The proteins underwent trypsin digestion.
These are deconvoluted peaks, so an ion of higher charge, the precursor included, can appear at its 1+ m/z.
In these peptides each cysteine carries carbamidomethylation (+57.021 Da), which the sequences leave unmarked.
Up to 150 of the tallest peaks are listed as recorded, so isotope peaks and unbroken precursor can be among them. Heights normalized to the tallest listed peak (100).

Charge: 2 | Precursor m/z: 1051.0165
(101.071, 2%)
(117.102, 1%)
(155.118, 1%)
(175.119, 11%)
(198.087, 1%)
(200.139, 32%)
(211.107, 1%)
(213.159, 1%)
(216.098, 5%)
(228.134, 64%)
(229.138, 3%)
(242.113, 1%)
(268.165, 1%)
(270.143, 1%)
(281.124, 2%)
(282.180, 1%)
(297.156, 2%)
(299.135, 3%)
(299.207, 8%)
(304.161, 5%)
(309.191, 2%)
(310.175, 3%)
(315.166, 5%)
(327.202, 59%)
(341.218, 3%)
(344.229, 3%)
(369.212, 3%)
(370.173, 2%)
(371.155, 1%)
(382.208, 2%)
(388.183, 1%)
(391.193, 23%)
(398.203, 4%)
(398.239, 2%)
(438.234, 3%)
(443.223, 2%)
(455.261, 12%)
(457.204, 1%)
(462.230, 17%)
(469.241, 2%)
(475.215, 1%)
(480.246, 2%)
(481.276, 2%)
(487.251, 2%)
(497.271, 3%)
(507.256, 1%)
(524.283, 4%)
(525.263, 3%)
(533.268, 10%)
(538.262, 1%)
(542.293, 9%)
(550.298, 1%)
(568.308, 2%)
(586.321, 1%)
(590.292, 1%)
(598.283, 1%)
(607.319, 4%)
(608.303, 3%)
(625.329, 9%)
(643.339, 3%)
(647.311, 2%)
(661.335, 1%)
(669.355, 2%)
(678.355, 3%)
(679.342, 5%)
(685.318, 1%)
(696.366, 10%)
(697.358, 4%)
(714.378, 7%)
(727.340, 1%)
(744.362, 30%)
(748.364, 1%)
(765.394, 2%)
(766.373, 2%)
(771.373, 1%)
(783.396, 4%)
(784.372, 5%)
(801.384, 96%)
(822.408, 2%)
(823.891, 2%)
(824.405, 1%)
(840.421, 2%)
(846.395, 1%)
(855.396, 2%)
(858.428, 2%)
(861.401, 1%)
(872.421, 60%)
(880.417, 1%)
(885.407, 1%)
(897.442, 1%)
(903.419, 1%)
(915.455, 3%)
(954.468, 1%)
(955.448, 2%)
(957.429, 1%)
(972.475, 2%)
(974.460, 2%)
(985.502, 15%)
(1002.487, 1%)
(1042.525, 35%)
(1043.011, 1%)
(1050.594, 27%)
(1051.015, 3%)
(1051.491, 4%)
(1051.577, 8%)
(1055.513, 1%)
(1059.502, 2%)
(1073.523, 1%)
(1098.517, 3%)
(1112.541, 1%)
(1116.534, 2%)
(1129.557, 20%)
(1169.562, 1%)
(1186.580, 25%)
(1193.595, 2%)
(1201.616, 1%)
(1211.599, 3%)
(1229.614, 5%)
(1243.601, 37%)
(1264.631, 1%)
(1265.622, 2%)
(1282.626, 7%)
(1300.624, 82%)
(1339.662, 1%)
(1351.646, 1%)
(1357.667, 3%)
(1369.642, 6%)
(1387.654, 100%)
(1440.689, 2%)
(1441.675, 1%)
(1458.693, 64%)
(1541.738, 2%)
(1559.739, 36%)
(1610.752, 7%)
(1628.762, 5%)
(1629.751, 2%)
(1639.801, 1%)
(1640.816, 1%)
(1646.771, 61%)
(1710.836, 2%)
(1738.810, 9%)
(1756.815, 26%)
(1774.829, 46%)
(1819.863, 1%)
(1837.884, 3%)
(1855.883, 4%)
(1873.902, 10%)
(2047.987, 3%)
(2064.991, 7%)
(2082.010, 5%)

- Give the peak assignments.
  175.119 y1, 304.161 y2, 391.193 y3, 462.230 y4, 533.268 y5, 647.311 y6, 744.362 y7, 801.384 y8, 872.421 y9, 985.502 y10, 1042.525 y11, 1129.557 y12, 1186.580 y13, 1243.601 y14, 1387.654 y16, 1458.693 y17, 1559.739 y18, 1646.771 y19, 823.891 y19++, 1774.829 y20, 1873.902 y21, 228.134 b2, 327.202 b3, 455.261 b4, 542.293 b5, 643.339 b6, 714.378 b7, 858.428 b9, 915.455 b10, 972.475 b11, 1059.502 b12, 1116.534 b13, 1229.614 b14, 1357.667 b16, 1639.801 b19, 1710.836 b20, 727.340 y7-NH3, 855.396 y9-NH3, 1112.541 y12-NH3, 1169.562 y13-NH3, 1369.642 y16-H2O, 1440.689 y17-H2O, 1441.675 y17-NH3, 1541.738 y18-H2O, 771.373 y18-H2O++, 1628.762 y19-H2O, 1756.815 y20-H2O, 1855.883 y21-H2O, 211.107 b2-NH3, 309.191 b3-H2O, 310.175 b3-NH3, 438.234 b4-NH3, 524.283 b5-H2O, 525.263 b5-NH3, 625.329 b6-H2O, 696.366 b7-H2O, 783.396 b8-H2O, 840.421 b9-H2O, 897.442 b10-H2O, 954.468 b11-H2O, 955.448 b11-NH3, 1098.517 b13-H2O, 1211.599 b14-H2O, 1282.626 b15-H2O, 1339.662 b16-H2O, 200.139 a2, 299.207 a3, 1201.616 a14, 1051.015 precursor++, 198.087 int(QS-H2O), 213.159 int(LV), 216.098 int(QS), 297.156 int(VQS-H2O), 315.166 int(VQS), 341.218 int(LVQ), 388.183 int(QSTA), 101.071 imm(Q), 229.138 b2 isotope, 1640.816 b19 isotope

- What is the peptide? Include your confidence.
  NLVQSTASGGGSGLAGPNAASER (almost certain, 99%)